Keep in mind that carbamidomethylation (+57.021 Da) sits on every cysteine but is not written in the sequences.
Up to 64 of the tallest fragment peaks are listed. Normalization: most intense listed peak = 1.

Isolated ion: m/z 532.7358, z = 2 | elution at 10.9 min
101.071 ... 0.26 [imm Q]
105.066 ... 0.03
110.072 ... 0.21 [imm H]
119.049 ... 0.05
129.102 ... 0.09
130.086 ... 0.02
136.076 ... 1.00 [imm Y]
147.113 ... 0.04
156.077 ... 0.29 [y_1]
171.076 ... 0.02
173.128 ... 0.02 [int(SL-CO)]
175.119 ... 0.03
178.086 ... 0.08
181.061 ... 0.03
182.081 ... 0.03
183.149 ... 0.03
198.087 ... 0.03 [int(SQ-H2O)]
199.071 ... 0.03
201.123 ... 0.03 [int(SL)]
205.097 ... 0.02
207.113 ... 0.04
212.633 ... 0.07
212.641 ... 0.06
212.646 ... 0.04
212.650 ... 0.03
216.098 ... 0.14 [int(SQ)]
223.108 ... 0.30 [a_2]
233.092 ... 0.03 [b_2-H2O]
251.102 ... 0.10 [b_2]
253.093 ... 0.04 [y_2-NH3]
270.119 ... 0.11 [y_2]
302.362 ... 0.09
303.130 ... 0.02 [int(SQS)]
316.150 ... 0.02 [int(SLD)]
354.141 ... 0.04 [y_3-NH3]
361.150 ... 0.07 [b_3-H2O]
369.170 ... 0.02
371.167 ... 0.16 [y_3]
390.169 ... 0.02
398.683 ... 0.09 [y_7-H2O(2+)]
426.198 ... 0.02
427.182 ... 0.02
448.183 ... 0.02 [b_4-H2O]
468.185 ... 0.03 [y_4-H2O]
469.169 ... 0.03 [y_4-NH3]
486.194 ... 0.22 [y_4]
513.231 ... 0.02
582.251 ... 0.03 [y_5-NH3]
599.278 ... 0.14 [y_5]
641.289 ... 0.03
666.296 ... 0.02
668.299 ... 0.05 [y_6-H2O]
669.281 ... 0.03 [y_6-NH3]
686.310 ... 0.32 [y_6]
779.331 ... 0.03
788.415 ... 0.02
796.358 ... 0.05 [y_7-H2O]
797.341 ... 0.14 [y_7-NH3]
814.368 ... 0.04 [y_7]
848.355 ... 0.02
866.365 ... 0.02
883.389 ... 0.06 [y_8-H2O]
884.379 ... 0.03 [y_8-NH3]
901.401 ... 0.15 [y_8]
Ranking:
- YSQSLDTNH - 0.99
Mods: none | Calculated mass: 1063.4571 Da | Precursor error: -0.0 ppm | Share of listed intensity explained: 80% | Cleavages seen: 8 of 8 | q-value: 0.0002 | Precursor neutral mass: 1063.457 Da | Specificity: one end was not made by the enzyme

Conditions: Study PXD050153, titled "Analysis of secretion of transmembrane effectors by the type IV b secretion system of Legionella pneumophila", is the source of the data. The sample originates from Legionella pneumophila. The protein sample was treated with trypsin for digestion. Fragment spectra were generated by HCD and measured on Q Exactive.